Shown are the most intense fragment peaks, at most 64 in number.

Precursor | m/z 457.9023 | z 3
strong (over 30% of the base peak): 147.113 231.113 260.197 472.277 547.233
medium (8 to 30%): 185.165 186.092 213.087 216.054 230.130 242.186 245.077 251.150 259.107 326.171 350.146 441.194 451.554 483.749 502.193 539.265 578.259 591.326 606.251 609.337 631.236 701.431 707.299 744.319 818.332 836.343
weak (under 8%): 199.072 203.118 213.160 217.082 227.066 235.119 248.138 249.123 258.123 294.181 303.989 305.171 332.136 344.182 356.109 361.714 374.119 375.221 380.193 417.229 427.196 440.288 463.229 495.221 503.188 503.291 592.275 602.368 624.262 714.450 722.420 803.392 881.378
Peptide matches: {"[Gln->pyro-Glu]-QLKQQLEDMQK": "90%"}
Mods: cyclisation to pyroglutamate on the N-terminus
Formula: C58H98N16O20S
Precursor mass error: -1.0 ppm
Explained intensity: 11%
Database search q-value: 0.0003
Protein: Prospero homeobox 1 (PROX1, E1BM20)
Precursor neutral mass: 1370.685 Da
Stretches of unproven order: Q1-Q5, E7-D8, M9-Q10
Annotated peaks: 147.113 y1 | 305.171 b5++ | 361.714 b6++ | 417.229 b7-H2O++ | 483.749 b8++ | 591.326 b5-H2O | 609.337 b5 | 722.420 b6

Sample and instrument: Biological source: Bos taurus. The sample: material: testes parenchyma. The protease here was trypsin. The instrument was Q Exactive, and the fragmentation method was HCD.